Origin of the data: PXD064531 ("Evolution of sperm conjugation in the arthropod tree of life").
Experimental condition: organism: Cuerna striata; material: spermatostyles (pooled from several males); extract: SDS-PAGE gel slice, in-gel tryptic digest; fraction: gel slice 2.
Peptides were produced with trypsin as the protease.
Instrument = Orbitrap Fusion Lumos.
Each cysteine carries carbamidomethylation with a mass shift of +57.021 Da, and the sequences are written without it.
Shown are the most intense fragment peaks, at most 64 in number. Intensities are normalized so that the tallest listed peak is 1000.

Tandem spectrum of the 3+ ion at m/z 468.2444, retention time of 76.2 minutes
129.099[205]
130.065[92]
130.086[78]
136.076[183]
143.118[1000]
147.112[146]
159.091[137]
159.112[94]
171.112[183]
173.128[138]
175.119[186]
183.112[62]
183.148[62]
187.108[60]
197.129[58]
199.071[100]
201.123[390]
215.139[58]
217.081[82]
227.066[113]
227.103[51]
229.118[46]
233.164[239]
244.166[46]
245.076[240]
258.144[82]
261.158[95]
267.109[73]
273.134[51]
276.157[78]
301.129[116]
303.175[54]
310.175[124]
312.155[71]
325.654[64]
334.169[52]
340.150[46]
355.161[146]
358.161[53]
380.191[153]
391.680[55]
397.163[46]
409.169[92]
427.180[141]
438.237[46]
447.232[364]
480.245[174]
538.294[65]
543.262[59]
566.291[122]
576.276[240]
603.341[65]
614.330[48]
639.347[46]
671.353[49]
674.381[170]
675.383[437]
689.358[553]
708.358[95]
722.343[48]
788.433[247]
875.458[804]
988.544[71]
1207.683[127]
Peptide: GLEDISVLEHYK
ID confidence: 99%
PTMs: none; Matched intensity: 61%; Bond coverage: 9 of 11; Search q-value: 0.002; From protein: Guanylate kinase-like domain-containing protein (g.15032, A0A1B6F248); Location: 199-210; Observed mass: 1401.711 Da; Order taken from the database: G1-L2, E3-D4
Fragment assignments: 147.112 is y1, 310.175 is y2, 447.232 is y3, 576.276 is y4, 689.358 is y5, 788.433 is y6, 875.458 is y7, 438.237 is y7++, 988.544 is y8, 171.112 is b2, 130.086 is y1-NH3, 671.353 is y5-H2O, 143.118 is a2, 159.112 is SV-CO internal, 173.128 is IS-CO internal, 183.112 is IS-H2O internal, 187.108 is SV internal, 201.123 is IS internal, 217.081 is ED-CO internal, 227.066 is ED-H2O internal, 229.118 is DI internal, 245.076 is ED internal, 267.109 is EH internal, 273.134 is HY-CO internal, 301.129 is HY internal, 340.150 is LED-H2O internal, 358.161 is LED internal, 380.191 is LEH internal, 136.076 is imm Y